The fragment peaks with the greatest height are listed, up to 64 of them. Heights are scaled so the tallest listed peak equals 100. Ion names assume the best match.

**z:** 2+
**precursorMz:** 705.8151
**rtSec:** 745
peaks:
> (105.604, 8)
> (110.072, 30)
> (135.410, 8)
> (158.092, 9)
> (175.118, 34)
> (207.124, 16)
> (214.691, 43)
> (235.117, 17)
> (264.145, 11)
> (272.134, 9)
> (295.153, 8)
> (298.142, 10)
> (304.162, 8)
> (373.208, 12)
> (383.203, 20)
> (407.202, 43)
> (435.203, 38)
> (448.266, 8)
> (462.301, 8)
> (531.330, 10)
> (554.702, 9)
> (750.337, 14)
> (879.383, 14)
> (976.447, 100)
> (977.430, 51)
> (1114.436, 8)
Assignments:
imm(H)	110.072
y1-NH3	158.092
y1	175.118
y2-NH3	272.134
b3	298.142
b4	435.203
y7	750.337
y8	879.383
y9	976.447
Sequences that fit: {"[+42.0106]-TGPHPETESSGNR": "90%"}
Mods: acetylation on the N-terminus | Formula: C56H87N19O24 | Precursor error: -1.1 ppm | Cleavages seen: 5 of 12 | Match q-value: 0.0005 | Protein: Uncharacterized protein Rv0497 (Rv0497, P9WKU3) | Protein positions: 2-14 | Neutral mass: 1409.616 Da

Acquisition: The sample was taken from Mycobacterium tuberculosis. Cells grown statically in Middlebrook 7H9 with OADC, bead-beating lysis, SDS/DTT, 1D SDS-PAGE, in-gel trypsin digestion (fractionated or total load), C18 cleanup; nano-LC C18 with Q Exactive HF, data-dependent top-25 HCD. Sample details: material: cells; medium: Middlebrook 7H9 with OADC; extract: whole-cell lysate, in-gel trypsin digest. Proteins were digested with trypsin.